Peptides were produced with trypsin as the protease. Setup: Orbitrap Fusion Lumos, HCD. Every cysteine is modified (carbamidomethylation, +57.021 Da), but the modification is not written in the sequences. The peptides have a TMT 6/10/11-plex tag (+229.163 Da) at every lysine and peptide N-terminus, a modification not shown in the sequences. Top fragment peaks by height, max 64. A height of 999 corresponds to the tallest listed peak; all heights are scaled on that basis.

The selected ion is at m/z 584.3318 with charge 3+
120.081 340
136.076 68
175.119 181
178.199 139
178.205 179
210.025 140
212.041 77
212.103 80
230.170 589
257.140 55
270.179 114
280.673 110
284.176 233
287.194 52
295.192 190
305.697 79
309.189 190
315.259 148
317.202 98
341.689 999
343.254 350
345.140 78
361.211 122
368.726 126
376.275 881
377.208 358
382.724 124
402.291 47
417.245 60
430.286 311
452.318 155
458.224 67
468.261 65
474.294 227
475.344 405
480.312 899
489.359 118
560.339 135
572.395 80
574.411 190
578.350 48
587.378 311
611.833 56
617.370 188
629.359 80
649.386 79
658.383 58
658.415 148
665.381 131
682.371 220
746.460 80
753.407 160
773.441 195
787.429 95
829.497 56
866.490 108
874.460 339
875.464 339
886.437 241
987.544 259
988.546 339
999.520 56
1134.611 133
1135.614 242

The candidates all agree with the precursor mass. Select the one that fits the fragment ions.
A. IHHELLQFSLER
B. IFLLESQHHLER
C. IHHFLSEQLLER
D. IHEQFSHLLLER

Answer: C
b and y ion matches: 7 for A, 3 for B, 12 for C and 4 for D.

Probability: 0.99
Explained peaks:
- 120.081: imm. F
- 175.119: y1
- 230.170: whole tag
- 309.189: b3(2+)
- 315.259: a1
- 343.254: b1
- 345.140: SEQ internal
- 382.724: b4(2+)
- 417.245: y3
- 452.318: a2
- 458.224: LSEQ internal
- 480.312: b2
- 617.370: b3
- 658.383: y5
- 787.429: y6
- 874.460: y7
- 875.464: y7 13C
- 987.544: y8
- 1134.611: y9